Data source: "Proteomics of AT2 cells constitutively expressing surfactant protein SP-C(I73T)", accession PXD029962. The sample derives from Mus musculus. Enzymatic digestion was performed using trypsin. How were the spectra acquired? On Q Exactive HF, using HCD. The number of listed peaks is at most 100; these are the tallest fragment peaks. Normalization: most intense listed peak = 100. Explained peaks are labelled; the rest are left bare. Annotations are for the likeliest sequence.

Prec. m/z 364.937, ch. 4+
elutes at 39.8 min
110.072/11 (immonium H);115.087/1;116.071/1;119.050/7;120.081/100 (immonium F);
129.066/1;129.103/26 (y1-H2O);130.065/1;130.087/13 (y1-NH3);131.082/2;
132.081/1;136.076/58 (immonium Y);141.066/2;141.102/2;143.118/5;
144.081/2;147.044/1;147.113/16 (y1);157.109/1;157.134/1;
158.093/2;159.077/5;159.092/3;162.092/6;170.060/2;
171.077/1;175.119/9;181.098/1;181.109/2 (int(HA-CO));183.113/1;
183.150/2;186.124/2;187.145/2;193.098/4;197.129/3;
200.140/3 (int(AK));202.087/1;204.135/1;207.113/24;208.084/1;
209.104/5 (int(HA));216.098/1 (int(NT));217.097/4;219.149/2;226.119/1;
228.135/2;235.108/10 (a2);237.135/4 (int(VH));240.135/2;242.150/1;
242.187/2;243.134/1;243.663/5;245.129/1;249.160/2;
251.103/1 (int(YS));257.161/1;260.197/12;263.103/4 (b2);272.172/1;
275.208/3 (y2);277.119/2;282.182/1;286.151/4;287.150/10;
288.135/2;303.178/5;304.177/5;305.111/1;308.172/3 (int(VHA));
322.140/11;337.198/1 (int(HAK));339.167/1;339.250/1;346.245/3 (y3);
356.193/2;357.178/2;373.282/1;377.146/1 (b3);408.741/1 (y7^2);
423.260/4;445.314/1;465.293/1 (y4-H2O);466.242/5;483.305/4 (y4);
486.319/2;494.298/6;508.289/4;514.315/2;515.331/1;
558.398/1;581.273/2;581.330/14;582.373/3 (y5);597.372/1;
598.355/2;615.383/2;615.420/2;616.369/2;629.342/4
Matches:
- FDNTYSFVHAKK, 0.99
Modifications: none; Theoretical neutral mass: 1455.7147 Da; Bond coverage: 8 of 11; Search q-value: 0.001; Order not shown by the fragments: F1-D2, T4-Y5, S6-F7